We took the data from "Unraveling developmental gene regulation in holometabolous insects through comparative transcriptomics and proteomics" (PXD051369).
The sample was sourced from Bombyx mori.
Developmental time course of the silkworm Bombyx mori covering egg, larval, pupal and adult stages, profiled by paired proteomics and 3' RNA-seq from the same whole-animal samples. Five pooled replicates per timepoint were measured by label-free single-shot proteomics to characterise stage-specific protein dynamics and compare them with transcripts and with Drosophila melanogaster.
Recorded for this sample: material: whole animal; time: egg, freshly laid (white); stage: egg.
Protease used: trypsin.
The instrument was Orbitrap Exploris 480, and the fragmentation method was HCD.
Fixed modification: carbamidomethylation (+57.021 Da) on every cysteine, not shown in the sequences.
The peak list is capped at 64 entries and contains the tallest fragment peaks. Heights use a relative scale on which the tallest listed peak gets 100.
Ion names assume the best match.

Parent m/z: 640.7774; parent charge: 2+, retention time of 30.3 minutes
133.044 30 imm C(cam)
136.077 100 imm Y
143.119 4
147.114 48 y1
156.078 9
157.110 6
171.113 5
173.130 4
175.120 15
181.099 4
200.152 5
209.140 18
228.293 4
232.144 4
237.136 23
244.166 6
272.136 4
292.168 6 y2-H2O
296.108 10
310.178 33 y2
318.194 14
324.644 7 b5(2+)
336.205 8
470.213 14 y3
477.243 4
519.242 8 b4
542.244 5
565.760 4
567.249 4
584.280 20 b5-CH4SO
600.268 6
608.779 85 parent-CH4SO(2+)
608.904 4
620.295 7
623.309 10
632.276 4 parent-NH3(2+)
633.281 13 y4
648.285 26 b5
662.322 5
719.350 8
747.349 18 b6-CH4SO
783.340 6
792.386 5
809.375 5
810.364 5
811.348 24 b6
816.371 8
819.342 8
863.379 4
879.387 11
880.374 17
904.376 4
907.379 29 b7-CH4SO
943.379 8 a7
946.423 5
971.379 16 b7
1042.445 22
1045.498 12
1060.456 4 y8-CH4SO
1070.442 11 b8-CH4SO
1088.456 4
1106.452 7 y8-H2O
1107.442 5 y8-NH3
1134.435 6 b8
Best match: RNTM(ox)EYCYK (high)
Elemental formula: C53H81N15O18S2
Calculated monoisotopic mass: 1279.5325 Da
Precursor error: +6.0 ppm
Matched intensity: 62%
Observed mass: 1279.540 Da